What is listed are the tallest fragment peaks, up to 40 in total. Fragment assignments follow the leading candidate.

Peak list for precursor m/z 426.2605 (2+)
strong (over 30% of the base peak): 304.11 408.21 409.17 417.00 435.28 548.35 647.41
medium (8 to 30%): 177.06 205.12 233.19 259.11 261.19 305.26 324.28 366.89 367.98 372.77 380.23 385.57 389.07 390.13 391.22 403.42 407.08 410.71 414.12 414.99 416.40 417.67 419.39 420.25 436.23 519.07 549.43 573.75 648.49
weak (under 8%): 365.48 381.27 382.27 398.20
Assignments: y3 435.28, y4 548.35, y5 647.41, y5++ 324.28, y6++ 398.20, b2 205.12, b3 304.11, a2 177.06, prec-H2O++ 417.00, y3 13C 436.23, y4 13C 549.43, y5 13C 648.49
Best match: GFVLFLR - 95%
Modified residues: none; Molecular formula: C43H66N10O8; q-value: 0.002; Protein: Ubiquinol oxidase (KP509_34G018300, A0A8T2QJ31); Residues: 184-190; Taxon: Ceratopteris richardii; Measured neutral mass: 850.506 Da

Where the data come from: The sample originates from Ceratopteris richardii. Sample conditions: run type: fraction series; material: frond extract; extract: native extract, size exclusion chromatography. enzyme=trypsin. Instrument used: Orbitrap Fusion. The fragment scans are low resolution (about ±0.5 m/z).